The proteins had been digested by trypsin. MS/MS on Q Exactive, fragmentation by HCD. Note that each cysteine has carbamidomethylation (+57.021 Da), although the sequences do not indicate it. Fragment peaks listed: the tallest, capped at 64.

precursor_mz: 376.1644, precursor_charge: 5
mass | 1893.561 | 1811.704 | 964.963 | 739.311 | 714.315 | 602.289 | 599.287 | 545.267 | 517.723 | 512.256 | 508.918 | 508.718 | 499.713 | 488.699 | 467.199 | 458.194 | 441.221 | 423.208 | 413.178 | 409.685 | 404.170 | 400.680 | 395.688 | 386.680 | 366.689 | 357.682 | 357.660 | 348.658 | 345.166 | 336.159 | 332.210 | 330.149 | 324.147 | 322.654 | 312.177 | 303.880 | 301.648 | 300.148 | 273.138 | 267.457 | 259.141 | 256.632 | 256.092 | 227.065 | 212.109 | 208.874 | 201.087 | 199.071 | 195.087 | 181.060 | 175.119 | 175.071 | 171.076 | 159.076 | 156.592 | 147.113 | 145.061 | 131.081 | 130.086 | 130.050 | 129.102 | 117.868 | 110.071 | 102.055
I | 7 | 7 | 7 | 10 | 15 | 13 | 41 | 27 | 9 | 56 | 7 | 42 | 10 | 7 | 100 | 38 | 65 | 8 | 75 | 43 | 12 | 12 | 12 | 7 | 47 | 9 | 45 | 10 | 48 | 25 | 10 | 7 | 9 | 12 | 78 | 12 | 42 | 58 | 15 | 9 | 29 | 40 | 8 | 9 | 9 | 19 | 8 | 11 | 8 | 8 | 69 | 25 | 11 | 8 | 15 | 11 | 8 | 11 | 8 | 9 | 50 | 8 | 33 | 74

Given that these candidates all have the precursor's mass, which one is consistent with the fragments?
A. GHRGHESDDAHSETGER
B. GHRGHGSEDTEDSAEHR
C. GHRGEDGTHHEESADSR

B, GHRGHGSEDTEDSAEHR. b and y ions that find a matching peak: 4 for A, 19 for B and 2 for C.

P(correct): 99%
Annotation: imm(E) at 102.055; imm(H) at 110.071; int(SA-CO) at 131.081; int(GS) at 145.061; y2^2+ at 156.592; int(SA) at 159.076; y1 at 175.119; b2 at 195.087; int(AE) at 201.087; y3-H2O^2+ at 212.109; y4^2+ at 256.632; b5^2+ at 273.138; y5^2+ at 300.148; b6^2+ at 301.648; y2 at 312.177; b7-H2O^2+ at 336.159; b7^2+ at 345.166; y6-H2O^2+ at 348.658; y6^2+ at 357.660; b8-H2O^2+ at 400.680; b8^2+ at 409.685; y7-H2O^2+ at 413.178; y3-H2O at 423.208; y3 at 441.221; b9-H2O^2+ at 458.194; b9^2+ at 467.199; b10-H2O^2+ at 508.718; y4 at 512.256; b10^2+ at 517.723; b5 at 545.267; y5 at 599.287; b6 at 602.289; y6 at 714.315